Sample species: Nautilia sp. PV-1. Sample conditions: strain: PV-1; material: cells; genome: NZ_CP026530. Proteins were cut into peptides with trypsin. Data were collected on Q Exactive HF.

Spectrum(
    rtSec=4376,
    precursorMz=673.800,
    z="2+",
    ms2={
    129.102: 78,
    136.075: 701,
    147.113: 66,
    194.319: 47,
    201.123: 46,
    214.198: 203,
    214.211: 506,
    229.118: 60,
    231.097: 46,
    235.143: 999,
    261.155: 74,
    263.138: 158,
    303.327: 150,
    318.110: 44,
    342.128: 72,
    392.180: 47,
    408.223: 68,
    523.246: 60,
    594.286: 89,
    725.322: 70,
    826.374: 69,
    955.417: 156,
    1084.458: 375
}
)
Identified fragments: {"y1 +K": 147.11, "y2 +N": 261.16, "y3 +F": 408.22, "y4 +D": 523.25, "y5 +A": 594.29, "y6 +M": 725.32, "y7 +T": 826.37, "y8 +E": 955.42, "y9 +E": 1084.46, "b2 +YV": 263.14, "b3 +E": 392.18, "y1-H2O": 129.10, "a2": 235.14, "int(VE-CO)": 201.12, "int(VE)": 229.12, "int(ET)": 231.10, "int(MAD)": 318.11, "immonium Y": 136.08}
Suggested sequence: YVEETMADFNK (99%)
Formula: C59H87N13O21S | Monoisotopic mass: 1345.5860 Da | Intensity explained: 77% | Cleavages seen: 9 of 10 | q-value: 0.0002 | From protein: ATP-grasp domain-containing protein (NAMH_0703, B9L906) | Neutral mass: 1345.585 Da